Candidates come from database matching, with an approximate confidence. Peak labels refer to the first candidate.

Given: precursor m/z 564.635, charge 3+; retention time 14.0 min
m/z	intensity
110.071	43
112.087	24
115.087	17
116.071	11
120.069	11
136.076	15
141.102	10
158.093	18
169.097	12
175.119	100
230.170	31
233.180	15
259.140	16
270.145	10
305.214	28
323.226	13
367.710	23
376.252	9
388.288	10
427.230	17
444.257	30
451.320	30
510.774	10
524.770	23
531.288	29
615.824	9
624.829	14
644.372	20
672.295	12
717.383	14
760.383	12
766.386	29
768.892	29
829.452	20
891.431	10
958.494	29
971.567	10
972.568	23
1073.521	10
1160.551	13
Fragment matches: 175.119: y1, 444.257: y4, 531.288: y5, 644.372: y6, 829.452: y8, 958.494: y9, 1073.521: y10, 1160.551: y11, 376.252: b1, 367.710: b4++, 524.770: b7++, 624.829: b9++, 158.093: y1-NH3, 259.140: y2-NH3, 427.230: y4-NH3, 717.383: b4-NH3, 615.824: b9-H2O++, 141.102: internal-PA-CO, 169.097: internal-PA, 270.145: internal-PAT, 112.087: imm R-NH3, 305.214: tag ion
Suggested sequence: [TMTpro]-ARSDEGQLSPATR
Posterior probability: 99%
Mods: a TMTpro tag on the N-terminus
Molecular formula: C63[13C]7H119N21[15N]2O25
Calculated mass: 1690.8923 Da
Bond coverage: 9 of 12
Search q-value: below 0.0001
Source protein: Plectin (PLEC, Q15149)
Position in protein: 712-724
Observed mass: 1690.883 Da
Residues whose order the peaks leave open: G6-Q7, P10-T12

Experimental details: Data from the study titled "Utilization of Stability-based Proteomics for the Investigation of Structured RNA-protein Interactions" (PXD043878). The sample analysed here came from Homo sapiens. Protease for the digest: trypsin. Tandem mass spectra were obtained on Orbitrap Exploris 480 by means of HCD fragmentation.